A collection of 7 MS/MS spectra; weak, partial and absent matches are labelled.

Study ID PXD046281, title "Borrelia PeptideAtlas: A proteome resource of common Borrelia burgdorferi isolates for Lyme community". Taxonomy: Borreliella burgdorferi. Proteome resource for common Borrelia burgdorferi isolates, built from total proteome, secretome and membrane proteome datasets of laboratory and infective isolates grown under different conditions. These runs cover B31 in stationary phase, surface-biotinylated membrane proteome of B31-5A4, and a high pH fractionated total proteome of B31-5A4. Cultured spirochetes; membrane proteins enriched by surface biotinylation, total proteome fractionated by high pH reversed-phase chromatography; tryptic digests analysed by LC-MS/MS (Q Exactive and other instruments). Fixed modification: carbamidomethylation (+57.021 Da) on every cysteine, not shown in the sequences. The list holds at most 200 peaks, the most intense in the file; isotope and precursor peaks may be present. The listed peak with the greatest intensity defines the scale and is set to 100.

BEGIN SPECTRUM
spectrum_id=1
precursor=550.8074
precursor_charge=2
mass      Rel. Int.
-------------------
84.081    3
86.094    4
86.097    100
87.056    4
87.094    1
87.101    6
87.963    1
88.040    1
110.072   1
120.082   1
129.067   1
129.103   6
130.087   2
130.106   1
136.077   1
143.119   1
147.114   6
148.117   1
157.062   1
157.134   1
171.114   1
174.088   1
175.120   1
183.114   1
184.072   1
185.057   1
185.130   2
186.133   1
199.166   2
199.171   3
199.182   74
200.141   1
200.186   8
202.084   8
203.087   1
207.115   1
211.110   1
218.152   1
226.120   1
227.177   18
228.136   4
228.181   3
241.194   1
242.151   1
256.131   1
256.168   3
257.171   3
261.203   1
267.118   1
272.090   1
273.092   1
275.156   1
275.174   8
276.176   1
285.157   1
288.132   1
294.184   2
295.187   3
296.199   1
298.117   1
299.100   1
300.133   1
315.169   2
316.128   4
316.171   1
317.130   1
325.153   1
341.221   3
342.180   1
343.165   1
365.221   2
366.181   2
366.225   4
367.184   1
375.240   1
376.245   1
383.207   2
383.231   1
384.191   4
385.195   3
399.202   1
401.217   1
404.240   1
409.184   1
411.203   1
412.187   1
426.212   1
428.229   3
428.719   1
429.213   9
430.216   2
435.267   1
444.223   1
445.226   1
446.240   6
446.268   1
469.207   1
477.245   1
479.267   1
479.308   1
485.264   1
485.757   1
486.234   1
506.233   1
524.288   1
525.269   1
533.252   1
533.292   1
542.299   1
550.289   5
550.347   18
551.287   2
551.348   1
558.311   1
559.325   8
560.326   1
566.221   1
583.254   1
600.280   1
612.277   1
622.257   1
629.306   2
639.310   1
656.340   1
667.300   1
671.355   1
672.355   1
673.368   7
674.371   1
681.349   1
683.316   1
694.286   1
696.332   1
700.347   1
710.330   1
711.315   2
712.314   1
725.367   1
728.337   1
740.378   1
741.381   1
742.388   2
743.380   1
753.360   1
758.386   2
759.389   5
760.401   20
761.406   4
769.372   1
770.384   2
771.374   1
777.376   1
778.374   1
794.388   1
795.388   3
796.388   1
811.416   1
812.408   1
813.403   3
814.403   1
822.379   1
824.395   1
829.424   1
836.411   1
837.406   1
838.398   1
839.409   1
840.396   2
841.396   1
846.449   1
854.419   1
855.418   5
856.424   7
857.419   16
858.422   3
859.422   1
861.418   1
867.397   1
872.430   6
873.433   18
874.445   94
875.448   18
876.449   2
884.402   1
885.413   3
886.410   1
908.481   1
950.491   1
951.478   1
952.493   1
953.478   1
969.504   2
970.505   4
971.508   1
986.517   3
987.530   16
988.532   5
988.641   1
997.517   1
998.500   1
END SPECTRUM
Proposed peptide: none found

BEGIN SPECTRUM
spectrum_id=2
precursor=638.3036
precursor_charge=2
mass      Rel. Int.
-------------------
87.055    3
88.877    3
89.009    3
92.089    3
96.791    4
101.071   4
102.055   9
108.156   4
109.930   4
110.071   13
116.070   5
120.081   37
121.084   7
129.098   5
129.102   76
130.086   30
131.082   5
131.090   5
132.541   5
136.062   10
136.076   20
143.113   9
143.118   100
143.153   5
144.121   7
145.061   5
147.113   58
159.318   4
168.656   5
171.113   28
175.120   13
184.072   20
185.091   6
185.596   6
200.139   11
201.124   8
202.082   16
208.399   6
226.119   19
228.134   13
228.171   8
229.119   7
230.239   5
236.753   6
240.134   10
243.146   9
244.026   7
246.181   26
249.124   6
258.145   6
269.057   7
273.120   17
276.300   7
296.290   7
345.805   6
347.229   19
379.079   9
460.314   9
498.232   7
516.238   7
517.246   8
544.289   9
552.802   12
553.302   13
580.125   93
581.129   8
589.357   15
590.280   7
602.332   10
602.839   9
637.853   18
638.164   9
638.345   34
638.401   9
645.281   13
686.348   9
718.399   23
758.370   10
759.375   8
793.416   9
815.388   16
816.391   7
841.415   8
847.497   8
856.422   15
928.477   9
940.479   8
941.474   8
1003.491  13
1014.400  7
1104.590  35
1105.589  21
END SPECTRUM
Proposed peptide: [Acetyl]-YS[Phospho]GKEELISK (85%)
Monoisotopic mass: 1274.5795 Da
Labelled peaks:
E immonium 102.055
y1-H2O 129.102
y1-NH3 130.086
y1-NH3+i 131.090
Y immonium 136.076
y1 147.113
y3 347.229
y4 460.314
y5 589.357
y6 718.399

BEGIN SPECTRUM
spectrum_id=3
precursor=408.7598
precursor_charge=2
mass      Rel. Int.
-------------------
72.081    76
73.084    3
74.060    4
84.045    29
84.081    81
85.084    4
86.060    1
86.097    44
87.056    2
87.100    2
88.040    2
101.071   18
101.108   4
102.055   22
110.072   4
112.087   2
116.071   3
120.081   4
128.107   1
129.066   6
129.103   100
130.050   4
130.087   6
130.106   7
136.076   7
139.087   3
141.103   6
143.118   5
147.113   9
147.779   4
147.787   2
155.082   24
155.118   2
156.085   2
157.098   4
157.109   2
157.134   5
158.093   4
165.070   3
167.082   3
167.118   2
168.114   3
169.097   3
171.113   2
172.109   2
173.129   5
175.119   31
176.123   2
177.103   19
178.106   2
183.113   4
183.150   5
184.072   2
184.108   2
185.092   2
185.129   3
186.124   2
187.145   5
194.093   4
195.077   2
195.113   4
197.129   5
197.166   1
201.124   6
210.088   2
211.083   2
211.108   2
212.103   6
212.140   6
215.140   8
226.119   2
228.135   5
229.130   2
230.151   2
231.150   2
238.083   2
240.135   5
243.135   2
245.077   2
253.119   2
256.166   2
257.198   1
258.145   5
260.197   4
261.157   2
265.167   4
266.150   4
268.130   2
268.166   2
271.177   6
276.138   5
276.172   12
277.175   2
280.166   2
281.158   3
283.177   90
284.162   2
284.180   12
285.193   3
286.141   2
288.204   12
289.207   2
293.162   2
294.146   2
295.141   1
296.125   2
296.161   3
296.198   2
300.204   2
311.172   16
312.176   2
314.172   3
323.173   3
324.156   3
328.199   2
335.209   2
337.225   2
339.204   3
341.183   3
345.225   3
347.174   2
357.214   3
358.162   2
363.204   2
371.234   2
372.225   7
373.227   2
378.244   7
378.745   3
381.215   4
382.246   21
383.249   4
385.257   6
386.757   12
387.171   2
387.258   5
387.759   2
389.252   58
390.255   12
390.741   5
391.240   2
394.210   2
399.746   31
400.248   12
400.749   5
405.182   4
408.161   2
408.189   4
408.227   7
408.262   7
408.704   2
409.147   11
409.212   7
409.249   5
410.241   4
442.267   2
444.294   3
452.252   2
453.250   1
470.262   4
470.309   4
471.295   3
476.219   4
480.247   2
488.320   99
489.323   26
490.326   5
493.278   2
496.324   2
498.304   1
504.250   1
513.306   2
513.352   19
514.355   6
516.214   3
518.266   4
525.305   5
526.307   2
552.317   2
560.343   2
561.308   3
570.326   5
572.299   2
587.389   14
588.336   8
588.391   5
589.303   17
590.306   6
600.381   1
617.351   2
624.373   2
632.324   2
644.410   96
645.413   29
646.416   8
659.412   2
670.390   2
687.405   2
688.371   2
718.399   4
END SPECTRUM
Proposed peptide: no reliable match

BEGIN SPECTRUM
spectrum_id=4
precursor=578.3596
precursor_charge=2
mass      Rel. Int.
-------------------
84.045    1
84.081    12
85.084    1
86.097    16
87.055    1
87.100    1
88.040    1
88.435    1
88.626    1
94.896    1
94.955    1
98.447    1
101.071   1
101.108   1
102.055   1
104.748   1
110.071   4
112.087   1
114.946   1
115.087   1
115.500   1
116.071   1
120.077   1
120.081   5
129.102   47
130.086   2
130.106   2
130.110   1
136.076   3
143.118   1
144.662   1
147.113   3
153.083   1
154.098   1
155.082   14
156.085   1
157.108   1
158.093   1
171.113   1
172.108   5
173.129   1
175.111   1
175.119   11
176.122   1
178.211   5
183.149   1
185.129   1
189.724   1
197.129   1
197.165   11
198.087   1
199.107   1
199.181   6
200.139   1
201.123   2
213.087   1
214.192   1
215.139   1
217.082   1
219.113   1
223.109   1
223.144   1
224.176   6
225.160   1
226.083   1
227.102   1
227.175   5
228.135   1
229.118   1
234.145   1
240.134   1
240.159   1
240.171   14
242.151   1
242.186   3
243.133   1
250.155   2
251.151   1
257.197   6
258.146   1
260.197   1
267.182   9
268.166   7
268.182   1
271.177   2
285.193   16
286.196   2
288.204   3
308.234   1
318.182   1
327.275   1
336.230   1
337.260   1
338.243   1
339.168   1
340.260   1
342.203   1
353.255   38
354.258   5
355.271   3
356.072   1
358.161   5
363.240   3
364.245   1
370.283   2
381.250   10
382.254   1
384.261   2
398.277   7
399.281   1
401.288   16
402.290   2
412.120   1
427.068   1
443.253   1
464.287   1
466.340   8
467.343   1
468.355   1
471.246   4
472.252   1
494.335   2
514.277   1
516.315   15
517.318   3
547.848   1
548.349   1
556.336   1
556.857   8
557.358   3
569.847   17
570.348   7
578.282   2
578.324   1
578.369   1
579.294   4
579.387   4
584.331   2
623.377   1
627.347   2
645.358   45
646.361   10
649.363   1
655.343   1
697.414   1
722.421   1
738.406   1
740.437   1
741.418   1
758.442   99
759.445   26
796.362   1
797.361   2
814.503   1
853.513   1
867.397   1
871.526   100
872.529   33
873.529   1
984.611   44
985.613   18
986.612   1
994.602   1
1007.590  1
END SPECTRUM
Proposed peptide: not identified

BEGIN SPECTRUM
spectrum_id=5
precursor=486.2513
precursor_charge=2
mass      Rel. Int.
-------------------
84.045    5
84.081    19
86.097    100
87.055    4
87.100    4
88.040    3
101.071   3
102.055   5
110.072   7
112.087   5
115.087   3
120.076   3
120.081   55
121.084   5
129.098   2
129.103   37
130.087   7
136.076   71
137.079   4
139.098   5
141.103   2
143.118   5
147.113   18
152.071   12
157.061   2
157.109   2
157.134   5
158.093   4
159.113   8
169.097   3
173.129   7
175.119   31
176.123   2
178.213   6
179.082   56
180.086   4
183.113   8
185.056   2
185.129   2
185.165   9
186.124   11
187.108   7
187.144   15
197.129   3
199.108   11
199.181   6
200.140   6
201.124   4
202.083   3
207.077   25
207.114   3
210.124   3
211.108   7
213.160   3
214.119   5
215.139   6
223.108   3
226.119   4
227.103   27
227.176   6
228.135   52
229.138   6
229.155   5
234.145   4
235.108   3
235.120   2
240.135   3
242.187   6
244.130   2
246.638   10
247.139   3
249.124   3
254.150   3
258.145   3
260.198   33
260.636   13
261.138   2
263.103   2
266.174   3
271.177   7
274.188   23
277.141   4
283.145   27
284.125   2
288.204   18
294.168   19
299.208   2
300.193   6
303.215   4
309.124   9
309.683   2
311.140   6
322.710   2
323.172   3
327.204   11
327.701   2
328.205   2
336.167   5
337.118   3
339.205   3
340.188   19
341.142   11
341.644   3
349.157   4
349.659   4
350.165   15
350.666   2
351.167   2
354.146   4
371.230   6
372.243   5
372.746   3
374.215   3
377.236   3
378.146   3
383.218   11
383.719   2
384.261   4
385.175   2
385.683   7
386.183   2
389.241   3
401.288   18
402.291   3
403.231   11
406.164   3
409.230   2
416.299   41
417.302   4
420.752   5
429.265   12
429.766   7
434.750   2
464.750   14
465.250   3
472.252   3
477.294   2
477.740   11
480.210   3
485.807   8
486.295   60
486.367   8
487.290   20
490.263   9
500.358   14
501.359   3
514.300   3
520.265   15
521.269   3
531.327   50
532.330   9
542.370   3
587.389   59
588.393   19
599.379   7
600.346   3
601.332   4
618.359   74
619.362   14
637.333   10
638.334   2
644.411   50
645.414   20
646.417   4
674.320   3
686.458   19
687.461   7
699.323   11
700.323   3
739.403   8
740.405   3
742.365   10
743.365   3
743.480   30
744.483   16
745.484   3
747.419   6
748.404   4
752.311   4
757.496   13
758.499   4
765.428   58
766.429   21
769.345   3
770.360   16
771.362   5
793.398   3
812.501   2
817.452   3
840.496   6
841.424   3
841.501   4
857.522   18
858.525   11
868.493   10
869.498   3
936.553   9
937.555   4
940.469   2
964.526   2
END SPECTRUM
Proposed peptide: [Acetyl]-YFSDLRK with an M+1 precursor (90%)
Monoisotopic mass: 969.4920 Da
Labelled peaks:
K-NH3 immonium 84.081
L/I immonium 86.097
L/I immonium+i 87.100
D immonium 88.040
R-NH3 immonium 112.087
F immonium 120.081
F immonium+i 121.084
y1-H2O 129.103
y1-NH3 130.087
Y immonium 136.076
Y immonium+i 137.079
y1 147.113
y2 303.215
y5(2+) 309.683
y6-H2O(2+) 374.215
y6(2+) 383.218
y6(2+)+i 383.719
y3 416.299
y3+i 417.302
int SDLR 472.252
y4-NH3 514.300
y4 531.327
y4+i 532.330
y5-H2O 600.346
y5-NH3 601.332
y5 618.359
y5+i 619.362
y6-H2O 747.419
y6-NH3 748.404
y6 765.428
y6+i 766.429

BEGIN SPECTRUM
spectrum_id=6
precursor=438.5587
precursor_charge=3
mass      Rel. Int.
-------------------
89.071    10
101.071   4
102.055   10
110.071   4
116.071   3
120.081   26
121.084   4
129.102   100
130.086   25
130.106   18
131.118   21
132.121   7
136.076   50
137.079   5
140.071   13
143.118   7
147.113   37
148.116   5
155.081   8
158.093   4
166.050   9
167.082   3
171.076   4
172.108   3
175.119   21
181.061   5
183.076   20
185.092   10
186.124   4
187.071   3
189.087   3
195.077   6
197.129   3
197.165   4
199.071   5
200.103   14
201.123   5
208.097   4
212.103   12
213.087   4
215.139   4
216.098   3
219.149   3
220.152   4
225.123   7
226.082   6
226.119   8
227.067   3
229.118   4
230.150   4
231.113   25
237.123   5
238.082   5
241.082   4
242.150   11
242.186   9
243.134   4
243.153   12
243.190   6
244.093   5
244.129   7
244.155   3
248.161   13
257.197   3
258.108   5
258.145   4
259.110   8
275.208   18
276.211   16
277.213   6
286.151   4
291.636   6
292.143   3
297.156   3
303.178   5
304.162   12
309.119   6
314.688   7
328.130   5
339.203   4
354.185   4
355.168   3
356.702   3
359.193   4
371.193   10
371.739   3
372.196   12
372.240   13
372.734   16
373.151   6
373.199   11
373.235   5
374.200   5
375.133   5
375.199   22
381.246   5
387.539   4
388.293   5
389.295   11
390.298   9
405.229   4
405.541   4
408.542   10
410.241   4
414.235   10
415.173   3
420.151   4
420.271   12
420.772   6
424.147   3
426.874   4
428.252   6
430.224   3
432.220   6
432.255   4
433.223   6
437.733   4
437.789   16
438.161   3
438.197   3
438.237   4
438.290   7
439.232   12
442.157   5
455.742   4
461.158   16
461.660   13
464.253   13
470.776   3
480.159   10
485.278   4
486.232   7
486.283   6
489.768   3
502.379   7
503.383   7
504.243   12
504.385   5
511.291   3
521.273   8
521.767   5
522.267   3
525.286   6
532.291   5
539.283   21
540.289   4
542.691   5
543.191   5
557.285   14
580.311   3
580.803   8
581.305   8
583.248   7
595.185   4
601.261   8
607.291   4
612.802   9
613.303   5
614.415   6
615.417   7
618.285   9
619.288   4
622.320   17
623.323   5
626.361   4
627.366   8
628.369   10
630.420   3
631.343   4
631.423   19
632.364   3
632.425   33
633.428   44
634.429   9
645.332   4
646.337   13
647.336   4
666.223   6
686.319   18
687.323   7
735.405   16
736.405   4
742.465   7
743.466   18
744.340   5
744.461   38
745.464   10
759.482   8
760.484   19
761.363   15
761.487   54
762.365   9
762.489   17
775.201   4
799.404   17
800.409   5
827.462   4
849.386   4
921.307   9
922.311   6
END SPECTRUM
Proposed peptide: AQADKLM[Oxidation]YQTK with an M+1 precursor (99%)
Monoisotopic mass: 1311.6493 Da
Labelled peaks:
Q immonium 101.071
y2-NH3(2+) 116.071
y1-H2O 129.102
y1-NH3 130.086
y1-H2O+i 130.106
Y immonium 136.076
Y immonium+i 137.079
y1 147.113
y1+i 148.116
a2 172.108
b2-NH3 183.076
b2 200.103
y2-H2O 230.150
y2 248.161
y3-NH3 359.193
int ADKL 428.252
precursor-H2O(3+) 432.220
y7-CH4SO(2+) 432.255
y7-NH3(2+) 455.742
y7(2+) 464.253
y8-CH4SO(2+) 489.768
int DKLM[Oxidation] 504.243
y4-H2O 521.273
y8(2+) 521.767
y8(2+)+i 522.267
y9-CH4SO(2+) 525.286
y4 539.283
y4+i 540.289
y9(2+) 557.285
y10-NH3(2+) 612.802
y10-NH3(2+)+i 613.303
y5-CH4SO 622.320
y5-CH4SO+i 623.323
y5 686.319
y5+i 687.323
y6-CH4SO 735.405
y6-CH4SO+i 736.405
y6 799.404
y6+i 800.409

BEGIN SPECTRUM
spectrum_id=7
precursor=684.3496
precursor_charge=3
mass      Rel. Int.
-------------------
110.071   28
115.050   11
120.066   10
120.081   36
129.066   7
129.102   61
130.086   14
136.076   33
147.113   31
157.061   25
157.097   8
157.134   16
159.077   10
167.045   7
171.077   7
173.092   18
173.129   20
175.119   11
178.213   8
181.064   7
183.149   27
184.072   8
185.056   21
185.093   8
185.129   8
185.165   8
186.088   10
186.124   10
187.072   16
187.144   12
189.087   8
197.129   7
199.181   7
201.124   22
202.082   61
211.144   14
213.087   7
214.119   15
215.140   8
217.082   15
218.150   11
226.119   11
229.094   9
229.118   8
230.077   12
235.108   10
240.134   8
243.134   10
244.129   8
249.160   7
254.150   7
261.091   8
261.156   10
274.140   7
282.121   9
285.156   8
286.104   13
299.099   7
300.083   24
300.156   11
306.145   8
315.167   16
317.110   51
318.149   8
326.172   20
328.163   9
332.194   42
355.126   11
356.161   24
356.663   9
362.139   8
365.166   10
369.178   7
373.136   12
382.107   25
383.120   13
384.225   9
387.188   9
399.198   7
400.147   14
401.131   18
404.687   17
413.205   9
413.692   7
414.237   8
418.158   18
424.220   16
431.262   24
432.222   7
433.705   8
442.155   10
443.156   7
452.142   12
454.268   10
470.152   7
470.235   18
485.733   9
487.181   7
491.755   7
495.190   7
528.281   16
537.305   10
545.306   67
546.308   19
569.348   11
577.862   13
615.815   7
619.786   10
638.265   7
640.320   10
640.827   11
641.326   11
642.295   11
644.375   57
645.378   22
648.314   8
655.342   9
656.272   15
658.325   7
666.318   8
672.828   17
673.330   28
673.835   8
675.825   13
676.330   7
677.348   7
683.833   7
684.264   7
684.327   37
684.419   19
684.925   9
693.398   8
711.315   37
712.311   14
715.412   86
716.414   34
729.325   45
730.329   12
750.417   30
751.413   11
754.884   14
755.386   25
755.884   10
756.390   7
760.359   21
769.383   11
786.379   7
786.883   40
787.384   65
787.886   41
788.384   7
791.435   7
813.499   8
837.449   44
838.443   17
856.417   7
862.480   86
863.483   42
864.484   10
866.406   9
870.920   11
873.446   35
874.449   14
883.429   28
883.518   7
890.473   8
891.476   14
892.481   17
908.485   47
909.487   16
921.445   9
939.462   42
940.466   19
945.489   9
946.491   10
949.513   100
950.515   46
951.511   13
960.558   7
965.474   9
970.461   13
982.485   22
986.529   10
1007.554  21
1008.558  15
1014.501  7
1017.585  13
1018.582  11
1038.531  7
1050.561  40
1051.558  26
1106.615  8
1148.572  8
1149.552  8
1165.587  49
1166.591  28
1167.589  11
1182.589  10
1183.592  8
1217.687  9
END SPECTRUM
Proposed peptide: unknown